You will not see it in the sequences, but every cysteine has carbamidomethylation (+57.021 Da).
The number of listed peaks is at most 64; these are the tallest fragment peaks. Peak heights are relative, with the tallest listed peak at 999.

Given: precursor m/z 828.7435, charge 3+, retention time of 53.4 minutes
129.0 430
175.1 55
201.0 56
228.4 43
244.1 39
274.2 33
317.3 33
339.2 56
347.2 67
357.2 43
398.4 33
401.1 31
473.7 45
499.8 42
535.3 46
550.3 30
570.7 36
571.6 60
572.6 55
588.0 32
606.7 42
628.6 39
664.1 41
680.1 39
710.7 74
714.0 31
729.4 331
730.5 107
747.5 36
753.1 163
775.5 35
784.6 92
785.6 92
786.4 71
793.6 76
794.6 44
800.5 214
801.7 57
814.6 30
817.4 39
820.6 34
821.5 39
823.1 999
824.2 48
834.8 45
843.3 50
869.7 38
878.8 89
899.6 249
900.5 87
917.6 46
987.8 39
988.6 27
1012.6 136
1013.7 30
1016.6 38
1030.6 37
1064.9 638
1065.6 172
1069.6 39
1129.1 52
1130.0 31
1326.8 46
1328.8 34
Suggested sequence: EVKPEDNGFAAADKLVAPCPAER - 99%
Explained intensity: 60% | Bonds covered: 10 of 22 | Protein match: Phosphomethylpyrimidine synthase (thiC, A0AAX3WLL3) | Position in protein: 98-120 | Species: Methylorubrum extorquens | Residues the ladder does not order: E1-V2, P4-F9, D13-K14, P18-E22
Peak identities: 175.1: y1 | 339.2: b3-H2O | 628.6: y11(2+) | 729.4: y6 | 730.5: y6 isotope | 753.1: y21(3+) | 784.6: b15-H2O(2+) or a7 | 793.6: b15(2+) | 800.5: y7 | 801.7: y7 isotope | 823.1: precursor-H2O(3+) | 843.3: b16(2+) | 878.8: b17(2+) | 899.6: y8 | 900.5: y8 isotope | 1012.6: y9 | 1013.7: y9 isotope | 1016.6: b9 | 1064.9: y20(2+) | 1069.6: b10-H2O | 1326.8: y12

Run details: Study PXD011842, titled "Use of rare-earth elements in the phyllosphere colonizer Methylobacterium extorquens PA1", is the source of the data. organism=Methylorubrum extorquens PA1. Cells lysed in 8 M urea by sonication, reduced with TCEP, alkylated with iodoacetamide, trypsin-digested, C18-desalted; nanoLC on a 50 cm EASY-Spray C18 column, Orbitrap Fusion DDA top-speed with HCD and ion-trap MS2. Conditions of this sample: strain: PA1; material: bacterial cells. For digestion, trypsin was used. Run on Orbitrap Fusion, fragmented with HCD. MS2 resolution: low (0.5 m/z tolerance).